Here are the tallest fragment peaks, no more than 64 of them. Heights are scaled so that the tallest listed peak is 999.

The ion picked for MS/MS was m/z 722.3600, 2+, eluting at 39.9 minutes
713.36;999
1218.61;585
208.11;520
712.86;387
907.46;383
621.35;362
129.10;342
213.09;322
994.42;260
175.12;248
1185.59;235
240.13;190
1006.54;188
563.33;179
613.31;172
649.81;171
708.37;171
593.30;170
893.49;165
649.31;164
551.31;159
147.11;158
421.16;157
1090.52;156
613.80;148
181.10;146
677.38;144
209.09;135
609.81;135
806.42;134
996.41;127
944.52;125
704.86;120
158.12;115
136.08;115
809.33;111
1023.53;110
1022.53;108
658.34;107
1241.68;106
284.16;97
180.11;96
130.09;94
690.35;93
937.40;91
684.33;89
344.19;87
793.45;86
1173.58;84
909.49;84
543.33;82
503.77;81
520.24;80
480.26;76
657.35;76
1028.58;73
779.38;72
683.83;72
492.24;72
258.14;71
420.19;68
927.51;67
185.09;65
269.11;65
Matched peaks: y1 +K at 147.11 | y4 +PYR at 563.33 | y5 +N at 677.38 | y6 +E at 806.42 | y7 +T at 907.46 | y8 +V at 1006.54 | y8^2 at 503.77 | y10 +PD at 1218.61 | y10^2 at 609.81 | y11^2 +P at 658.34 | b11^2 at 649.31 | y1-H2O at 129.10 | y1-NH3 at 130.09 | b2-H2O at 208.11 | b2-NH3 at 209.09 | b4-H2O at 420.19 | b5-NH3 at 520.24 | precursor-H2O^2 at 713.36 | internal PD-CO at 185.09 | internal PD at 213.09 | imm. Y at 136.08 | b11^2 13C at 649.81
Putative peptide: QPPDVTENPYRK, probability 0.90
Modified residues: none
Mass error: -6.9 ppm
Share of listed intensity explained: 48%
Protein: CWF19-like protein 1 (CWF19L1, Q69YN2)
Taxon: Homo sapiens
Precursor neutral mass: 1442.705 Da
Order not fixed by the main ion series: P3-D4, P9-R11

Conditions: organism=Homo sapiens. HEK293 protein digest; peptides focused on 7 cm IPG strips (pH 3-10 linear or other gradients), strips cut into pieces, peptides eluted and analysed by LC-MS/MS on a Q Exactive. Conditions of this sample: run type: fraction series; strain: HEK293; material: cells; dose: 250 µg peptide; fraction: 05. Protease for the digest: trypsin. How were the ions fragmented? By HCD.